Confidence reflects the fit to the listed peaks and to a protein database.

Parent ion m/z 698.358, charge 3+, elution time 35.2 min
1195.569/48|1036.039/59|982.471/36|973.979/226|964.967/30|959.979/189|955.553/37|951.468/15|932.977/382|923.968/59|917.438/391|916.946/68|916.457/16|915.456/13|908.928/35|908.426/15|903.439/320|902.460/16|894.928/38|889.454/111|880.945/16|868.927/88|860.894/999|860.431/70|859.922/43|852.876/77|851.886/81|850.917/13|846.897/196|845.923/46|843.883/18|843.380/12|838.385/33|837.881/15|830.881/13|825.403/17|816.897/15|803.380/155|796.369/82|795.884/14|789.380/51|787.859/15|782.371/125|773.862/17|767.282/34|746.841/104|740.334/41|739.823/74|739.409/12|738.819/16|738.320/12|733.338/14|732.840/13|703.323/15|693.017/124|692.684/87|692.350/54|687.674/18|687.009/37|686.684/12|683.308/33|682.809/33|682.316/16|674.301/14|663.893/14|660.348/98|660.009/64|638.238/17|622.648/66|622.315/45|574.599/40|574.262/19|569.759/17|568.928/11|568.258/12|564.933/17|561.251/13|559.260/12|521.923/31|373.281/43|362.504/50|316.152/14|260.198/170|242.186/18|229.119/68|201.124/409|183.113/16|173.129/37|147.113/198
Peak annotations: 147.113: y1+ +K; 260.198: y2+ +L; 373.281: y3+ +I; 955.553: y8+; 663.893: y11++ +SKR; 889.454: y15++; 932.977: y16++ +S; 622.315: y16+++; 229.119: b2+ +DL; 316.152: b3+ +S; 638.238: b6+ +GNE[Cation:Na]; 767.282: b7+ +E; 569.759: b10++ +SKR; 682.809: b12++ +PE; 739.823: b13++ +N; 796.369: b14++ +L; 860.894: b15++ +E; 917.438: b16++ +I; 973.979: b17++ +L; 242.186: y2-H2O+; 880.945: y15-NH3++; 923.968: y16-H2O++; 561.251: b10-NH3++; 674.301: b12-NH3++; 787.859: b14-NH3++; 851.886: b15-H2O++; 908.426: b16-H2O++; 908.928: b16-NH3++; 964.967: b17-H2O++; 201.124: a2+; 692.350: precursor-H2O+++; 692.684: precursor-NH3+++; 622.648: y16+++ M+1; 683.308: b12++ M+1; 693.017: precursor-NH3+++ M+1
Likeliest peptide: DLSGNEESKRPENLEILK plus a sodium ion in place of a proton (+21.982 Da), site not determined 90%
Species: Dictyostelium discoideum

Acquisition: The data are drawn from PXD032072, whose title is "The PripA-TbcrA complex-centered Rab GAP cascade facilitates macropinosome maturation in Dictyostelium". Species of origin: Dictyostelium discoideum. Protease: trypsin. How were the spectra acquired? On Q Exactive, using HCD.